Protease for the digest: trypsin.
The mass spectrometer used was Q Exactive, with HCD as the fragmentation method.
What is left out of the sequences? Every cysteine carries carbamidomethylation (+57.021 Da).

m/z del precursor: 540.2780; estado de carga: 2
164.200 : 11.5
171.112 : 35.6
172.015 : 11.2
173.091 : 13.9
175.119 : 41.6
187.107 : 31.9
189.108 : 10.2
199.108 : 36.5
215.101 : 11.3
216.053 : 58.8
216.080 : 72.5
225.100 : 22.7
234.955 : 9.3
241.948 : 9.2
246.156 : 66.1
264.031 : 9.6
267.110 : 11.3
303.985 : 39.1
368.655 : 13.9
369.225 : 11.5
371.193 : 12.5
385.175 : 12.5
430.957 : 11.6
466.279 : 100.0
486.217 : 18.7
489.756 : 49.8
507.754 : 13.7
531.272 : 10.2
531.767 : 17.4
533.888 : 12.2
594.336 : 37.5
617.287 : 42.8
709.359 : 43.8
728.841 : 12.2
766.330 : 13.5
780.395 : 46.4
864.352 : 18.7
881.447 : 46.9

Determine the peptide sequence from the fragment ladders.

Precursor m/z 540.2780, charge 2+, neutral mass 1078.541 Da.

y ions, from the C-terminus, starting at water plus a proton (19.018):
y1 175.119: +156.101 = R
y3 369.225: +194.106 = a mass that would fit P + P
y4 466.279: +97.054 = P
y5 594.336: +128.057 = Q
y6 709.359: +115.023 = D
y7 780.395: +71.036 = A
y8 881.447: +101.052 = T
From the final y ion to the whole peptide (MH+): 198.10 = a gap (could be P + T, in either order)

The b ions, taken from the N-terminus, build up from a proton (1.007):
b2 199.108: +198.101 = a gap (could be P + T, in either order)
b4 371.193: +172.085 = a gap (could be A + T, in either order)
b5 486.217: +115.024 = D

Combined: [gap 198.101]TADQP[gap 194.106]R. These steps give only the mass of each gap.

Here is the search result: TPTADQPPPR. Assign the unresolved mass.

TP weighs 198.100, for the gap of 198.101.
PP weighs 194.106, for the gap of 194.106.
Whole peptide: calculated 1078.541 Da, measured 1078.541.

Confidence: 99%
Annotation:
ion	m/z
y1	175.119
y3	369.225
y4	466.279
y5	594.336
y6	709.359
y7	780.395
y8	881.447
y9^2+	489.756
b2	199.108
b4	371.193
b5	486.217
a2	171.112
precursor-H2O^2+	531.272
precursor-NH3^2+	531.767
int(TA)	173.091